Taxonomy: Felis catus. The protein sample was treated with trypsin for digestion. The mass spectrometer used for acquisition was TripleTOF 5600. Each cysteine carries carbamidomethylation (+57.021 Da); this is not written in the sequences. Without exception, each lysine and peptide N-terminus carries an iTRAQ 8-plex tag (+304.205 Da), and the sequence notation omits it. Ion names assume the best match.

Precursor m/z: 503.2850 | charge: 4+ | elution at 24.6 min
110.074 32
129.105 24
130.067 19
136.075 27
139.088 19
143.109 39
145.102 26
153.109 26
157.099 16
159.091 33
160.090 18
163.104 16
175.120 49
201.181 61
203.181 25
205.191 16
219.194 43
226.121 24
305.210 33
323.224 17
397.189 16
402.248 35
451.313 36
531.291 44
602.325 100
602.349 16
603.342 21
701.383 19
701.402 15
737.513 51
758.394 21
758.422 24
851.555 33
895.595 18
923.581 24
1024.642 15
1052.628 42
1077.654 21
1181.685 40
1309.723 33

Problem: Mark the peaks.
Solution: 602.33 = y5, 737.51 = b1, 175.12 = y1, 531.29 = y4, 1052.63 = b3, 1181.69 = b4, 402.25 = y3, 159.09 = Imm-W, 1309.72 = b6, 758.42 = y7, 923.58 = b2, 895.60 = a2, 157.10 = internal GV, 1024.64 = a3, 701.40 = y6

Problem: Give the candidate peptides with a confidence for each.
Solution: KWEEAGVAENLR
Estimated probability: 99%

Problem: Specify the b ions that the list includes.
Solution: b1, b2, b3, b4 and b6.

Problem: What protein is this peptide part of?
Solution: MHC class I antigen (FLA-E, A0A516V1F1), residues 170 to 181 (not unique: other genes encoding it, 1).

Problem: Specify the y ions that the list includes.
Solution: y1, y3, y4, y5, y6 and y7.